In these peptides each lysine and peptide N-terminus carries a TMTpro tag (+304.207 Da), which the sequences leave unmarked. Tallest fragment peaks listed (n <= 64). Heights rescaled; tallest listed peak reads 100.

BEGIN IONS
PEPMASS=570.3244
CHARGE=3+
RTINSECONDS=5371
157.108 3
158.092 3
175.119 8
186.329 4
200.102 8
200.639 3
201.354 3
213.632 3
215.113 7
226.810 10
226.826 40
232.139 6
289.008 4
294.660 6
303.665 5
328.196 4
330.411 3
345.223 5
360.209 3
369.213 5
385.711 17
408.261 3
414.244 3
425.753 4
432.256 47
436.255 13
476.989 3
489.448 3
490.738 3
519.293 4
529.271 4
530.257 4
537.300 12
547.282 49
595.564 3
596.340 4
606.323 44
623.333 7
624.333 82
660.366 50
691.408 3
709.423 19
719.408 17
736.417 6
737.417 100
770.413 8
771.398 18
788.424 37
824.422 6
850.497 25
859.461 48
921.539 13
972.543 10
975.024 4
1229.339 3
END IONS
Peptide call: MTSLLAQIDSLGR
Assignment confidence: confident
Precursor error: -0.0 ppm
Intensity explained: 84%
Bond coverage: 12 of 12
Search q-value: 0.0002
Labelled peaks: 737.42 b4, 624.33 b3, 660.37 y6, 547.28 y5, 859.46 y8, 432.26 y4, 606.32 b3-18, 788.42 y7, 850.50 b5, 709.42 a4, 771.40 y7-17, 385.71 y7-18^2, 719.41 b4-18, 921.54 b6, 436.26 b1, 537.30 b2, 972.54 y9, 175.12 y1, 770.41 y7-18, 200.10 internal-AQ, 215.11 y2-17, 232.14 y2, 345.22 y3, 519.29 b2-18, 596.34 a3, 529.27 y5-18, 328.20 y3-17, 530.26 y5-17, 408.26 a1, 414.24 y4-18, 157.11 y1-18, 158.09 y1-17

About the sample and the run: The sample comes from Bdellovibrio bacteriovorus HD100. Experimental condition: strain: HD100 and K-12 MG1655; material: cell pellet; genotype: wild type; medium: Ca/HEPES buffer. Digestion enzyme: trypsin. The instrument was Orbitrap Fusion Lumos.